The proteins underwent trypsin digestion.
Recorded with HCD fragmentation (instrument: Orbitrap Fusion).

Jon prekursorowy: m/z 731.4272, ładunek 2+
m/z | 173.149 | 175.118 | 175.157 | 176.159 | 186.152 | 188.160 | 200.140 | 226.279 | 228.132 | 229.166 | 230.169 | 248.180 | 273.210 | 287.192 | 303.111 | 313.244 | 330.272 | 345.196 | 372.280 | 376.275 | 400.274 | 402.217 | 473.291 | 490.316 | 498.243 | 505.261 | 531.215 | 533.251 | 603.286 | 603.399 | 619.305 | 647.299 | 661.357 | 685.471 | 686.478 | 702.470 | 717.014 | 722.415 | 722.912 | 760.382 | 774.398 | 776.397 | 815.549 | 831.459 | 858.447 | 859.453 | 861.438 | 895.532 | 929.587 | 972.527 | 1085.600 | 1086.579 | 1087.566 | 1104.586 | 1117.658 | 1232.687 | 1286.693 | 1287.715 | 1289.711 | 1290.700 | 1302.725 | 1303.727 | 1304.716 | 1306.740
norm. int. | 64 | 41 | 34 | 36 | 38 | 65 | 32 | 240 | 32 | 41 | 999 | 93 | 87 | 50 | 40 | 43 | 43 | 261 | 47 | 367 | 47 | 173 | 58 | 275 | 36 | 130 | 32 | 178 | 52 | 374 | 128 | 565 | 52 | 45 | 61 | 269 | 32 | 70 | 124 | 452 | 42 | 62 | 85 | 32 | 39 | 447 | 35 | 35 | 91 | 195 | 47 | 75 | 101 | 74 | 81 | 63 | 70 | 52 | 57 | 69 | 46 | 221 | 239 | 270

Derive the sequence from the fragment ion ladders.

The precursor sits at m/z 731.4272 with charge 2+, so the neutral mass is 1460.840 Da.

The y series goes from the C-terminus, and its starting value is water plus a proton (19.018):
y1 376.275: +357.257 = K(+229.16)
y2 490.316: +114.041 = N
y3 603.399: +113.083 = L/I
y4 702.470: +99.071 = V
y5 815.549: +113.079 = L/I
y6 929.587: +114.038 = N
y8 1117.658: +188.071 = possibly G + M, or S + T
Delta (MH+ - last y): 344.19 = D with the terminal +229.16

Starting from a proton (1.007), the b series reads from the N-terminus:
b1 345.196: +344.189 = D with the terminal +229.16
b2 402.217: +57.021 = G
b3 533.251: +131.034 = M
b4 647.299: +114.048 = N
b5 760.382: +113.083 = L/I
b6 859.453: +99.071 = V
b7 972.527: +113.074 = L/I
b8 1086.579: +114.052 = N
Remaining mass between the last b ion and MH+ - H2O: 357.26 = K(+229.16)

(tmt)-DGMNIVLNK(tmt), calculated mass 1460.843 Da, is the peptide that was matched. Telling L from I takes more than these masses.

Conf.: 99%
Ions assigned:
200.14 → int(NI-CO)
228.13 → int(NI)
230.17 → whole tag
303.11 → int(GMN)
345.20 → b1
376.28 → y1
402.22 → b2
473.29 → y2-NH3
490.32 → y2
505.26 → a3
533.25 → b3
603.40 → y3
619.31 → a4
647.30 → b4
702.47 → y4
722.42 → parent-H2O^2+
722.91 → parent-NH3^2+
760.38 → b5
815.55 → y5
831.46 → a6
859.45 → b6
929.59 → y6
972.53 → b7
1086.58 → b8
1117.66 → y8